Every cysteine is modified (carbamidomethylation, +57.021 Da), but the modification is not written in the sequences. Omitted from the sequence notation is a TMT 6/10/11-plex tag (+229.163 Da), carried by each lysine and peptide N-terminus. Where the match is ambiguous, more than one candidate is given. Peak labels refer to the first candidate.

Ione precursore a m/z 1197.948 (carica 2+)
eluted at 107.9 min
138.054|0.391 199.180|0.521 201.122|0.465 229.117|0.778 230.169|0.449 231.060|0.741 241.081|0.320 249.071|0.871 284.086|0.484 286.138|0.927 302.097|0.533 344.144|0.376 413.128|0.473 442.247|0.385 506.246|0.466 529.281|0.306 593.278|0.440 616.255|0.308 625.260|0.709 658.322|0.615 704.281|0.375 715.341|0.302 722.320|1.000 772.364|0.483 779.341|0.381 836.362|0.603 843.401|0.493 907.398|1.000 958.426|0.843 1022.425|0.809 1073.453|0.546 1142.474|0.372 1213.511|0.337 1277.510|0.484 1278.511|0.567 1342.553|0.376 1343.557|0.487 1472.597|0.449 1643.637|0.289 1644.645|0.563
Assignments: 249.071 is y2 +DD | 506.246 is b2 +M(ox)E | 593.278 is b3 +S | 722.320 is b4 +E | 779.341 is b5 +G | 836.362 is b6 +G | 907.398 is b7 +A | 1022.425 is b8 +D | 231.060 is y2-H2O | 442.247 is b2-CH4SO | 529.281 is b3-CH4SO | 658.322 is b4-CH4SO | 715.341 is b5-CH4SO | 772.364 is b6-CH4SO | 843.401 is b7-CH4SO | 958.426 is b8-CH4SO | 1073.453 is b9-CH4SO | 1277.510 is b11-H3PO4 | 286.138 is int(GDL) | 302.097 is int(ADD) | 344.144 is int(LDD) | 230.169 is whole tag | 1278.511 is b11-H3PO4 isotope
What it could be:
- M(ox)ESEGGADDS(ph)AEEGDLLDDD (prob. 90%)
Modifications: oxidation on M1 and phosphorylation on S10
Monoisotopic mass: 2393.8781 Da
Cleavages seen: 8 of 19
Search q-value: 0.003
Source protein: Heterogeneous nuclear ribonucleoproteins C1/C2 (HNRNPC, P07910)
Location: 251-270
Neutral mass: 2393.881 Da
Order not fixed by the main ion series: M1-E2, D9-D18

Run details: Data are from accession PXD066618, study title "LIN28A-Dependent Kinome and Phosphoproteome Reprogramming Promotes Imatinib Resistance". The sample material stems from Homo sapiens. The study compares the proteome and phosphoproteome of the K562 chronic myeloid leukemia cell line with an imatinib-resistant derivative (ImR), cultured with or without imatinib, to find mediators of tyrosine kinase inhibitor resistance. Further TMT plexes compare ImR cells with LIN28A shRNA knockdown against scrambled control, and K562 cells overexpressing LIN28A against empty vector. Each run is a high-pH fraction of one multiplexed TMT-11plex pool, so conditions are mixed within each run. The sample: material: cells; medium: IMDM with GlutaMAX and 10% fetal bovine serum; extract: pSer/pThr phosphopeptides (Ti4+-IMAC). Protease used: trypsin. MS/MS on Q Exactive Plus, fragmentation by HCD.